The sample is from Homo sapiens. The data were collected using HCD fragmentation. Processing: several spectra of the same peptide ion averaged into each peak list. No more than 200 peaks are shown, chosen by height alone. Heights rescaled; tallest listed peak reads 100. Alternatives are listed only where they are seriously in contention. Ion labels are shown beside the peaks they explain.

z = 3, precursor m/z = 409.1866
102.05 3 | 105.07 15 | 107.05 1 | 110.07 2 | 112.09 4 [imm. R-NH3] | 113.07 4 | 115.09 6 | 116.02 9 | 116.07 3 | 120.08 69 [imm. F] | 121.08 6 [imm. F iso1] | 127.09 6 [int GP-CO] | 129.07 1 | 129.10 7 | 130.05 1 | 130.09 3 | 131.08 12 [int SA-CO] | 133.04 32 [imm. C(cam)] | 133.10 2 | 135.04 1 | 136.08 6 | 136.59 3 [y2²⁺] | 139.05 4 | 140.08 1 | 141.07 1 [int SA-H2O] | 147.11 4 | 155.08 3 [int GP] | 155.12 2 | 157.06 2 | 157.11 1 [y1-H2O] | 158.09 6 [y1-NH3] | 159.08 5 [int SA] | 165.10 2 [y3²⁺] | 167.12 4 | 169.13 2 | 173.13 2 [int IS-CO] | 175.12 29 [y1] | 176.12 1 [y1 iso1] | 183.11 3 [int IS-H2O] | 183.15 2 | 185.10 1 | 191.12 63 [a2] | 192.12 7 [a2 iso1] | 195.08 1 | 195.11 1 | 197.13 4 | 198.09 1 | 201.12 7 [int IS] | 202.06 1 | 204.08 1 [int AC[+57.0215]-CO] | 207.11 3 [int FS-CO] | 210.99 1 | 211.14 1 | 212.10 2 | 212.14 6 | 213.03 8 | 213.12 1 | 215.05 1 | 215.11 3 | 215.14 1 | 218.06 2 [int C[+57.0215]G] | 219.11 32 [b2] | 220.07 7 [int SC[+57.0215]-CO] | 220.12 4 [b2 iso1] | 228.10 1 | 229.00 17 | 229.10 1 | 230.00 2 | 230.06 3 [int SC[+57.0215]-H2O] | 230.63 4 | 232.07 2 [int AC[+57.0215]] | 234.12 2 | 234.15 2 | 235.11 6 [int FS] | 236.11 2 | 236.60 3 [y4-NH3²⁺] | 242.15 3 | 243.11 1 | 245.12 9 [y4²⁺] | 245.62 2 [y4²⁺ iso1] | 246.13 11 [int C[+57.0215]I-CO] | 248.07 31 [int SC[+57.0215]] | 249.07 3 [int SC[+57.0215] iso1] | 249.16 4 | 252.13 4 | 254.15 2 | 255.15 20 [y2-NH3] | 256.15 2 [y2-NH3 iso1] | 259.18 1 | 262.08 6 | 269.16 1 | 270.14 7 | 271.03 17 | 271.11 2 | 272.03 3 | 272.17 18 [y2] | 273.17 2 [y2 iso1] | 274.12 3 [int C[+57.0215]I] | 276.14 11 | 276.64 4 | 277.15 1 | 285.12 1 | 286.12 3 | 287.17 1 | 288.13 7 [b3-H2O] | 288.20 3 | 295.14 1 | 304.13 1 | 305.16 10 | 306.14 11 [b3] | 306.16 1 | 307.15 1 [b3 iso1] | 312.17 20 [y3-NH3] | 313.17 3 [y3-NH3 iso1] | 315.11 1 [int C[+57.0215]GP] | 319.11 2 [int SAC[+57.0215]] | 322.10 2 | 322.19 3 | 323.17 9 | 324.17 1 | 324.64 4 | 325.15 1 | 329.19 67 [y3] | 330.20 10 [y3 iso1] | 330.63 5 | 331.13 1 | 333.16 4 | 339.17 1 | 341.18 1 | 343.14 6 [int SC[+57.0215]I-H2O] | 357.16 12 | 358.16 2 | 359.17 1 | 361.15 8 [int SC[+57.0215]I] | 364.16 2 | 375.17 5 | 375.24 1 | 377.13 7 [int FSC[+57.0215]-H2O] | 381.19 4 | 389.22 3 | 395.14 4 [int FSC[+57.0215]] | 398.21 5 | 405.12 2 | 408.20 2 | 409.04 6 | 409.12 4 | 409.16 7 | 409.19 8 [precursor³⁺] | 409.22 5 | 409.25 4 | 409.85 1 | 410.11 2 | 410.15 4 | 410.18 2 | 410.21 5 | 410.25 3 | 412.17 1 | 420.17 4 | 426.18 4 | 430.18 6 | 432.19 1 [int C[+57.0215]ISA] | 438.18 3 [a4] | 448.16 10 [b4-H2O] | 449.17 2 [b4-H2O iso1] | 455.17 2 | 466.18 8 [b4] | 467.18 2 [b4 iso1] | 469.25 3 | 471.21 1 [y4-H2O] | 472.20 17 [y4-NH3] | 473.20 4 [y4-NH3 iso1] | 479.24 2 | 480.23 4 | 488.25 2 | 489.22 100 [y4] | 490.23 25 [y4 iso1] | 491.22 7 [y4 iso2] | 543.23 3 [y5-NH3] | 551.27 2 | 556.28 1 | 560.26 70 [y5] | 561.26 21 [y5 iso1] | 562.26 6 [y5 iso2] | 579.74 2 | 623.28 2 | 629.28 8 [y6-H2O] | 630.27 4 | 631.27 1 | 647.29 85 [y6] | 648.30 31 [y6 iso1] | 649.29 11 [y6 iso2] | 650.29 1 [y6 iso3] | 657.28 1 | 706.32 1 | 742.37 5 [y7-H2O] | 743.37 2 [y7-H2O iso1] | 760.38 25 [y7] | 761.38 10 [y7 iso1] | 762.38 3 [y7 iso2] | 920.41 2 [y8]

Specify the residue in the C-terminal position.
That is arginine (R).

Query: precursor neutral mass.
1224.538 Da. Working: subtract the proton mass 1.00728 from the m/z, then multiply by 3.

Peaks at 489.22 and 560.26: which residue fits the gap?
Observed 71.04, residue mass 71.04, matched to alanine (A).

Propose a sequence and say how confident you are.
AFSC[+57.0215]ISAC[+57.0215]GPR
Match confidence: very high, 99%

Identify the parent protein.
Keratin, type II cuticular Hb6 (KRT86, O43790), residues 11 to 21; the same sequence is also encoded elsewhere (other genes: 1).

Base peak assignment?
m/z 489.22 is identified as y4, representing the last 4 residues (CGPR), charge 1+.

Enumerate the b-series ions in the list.
b2, b3 and b4.

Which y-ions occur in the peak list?
y1, y2, y3, y4, y5, y6, y7 and y8.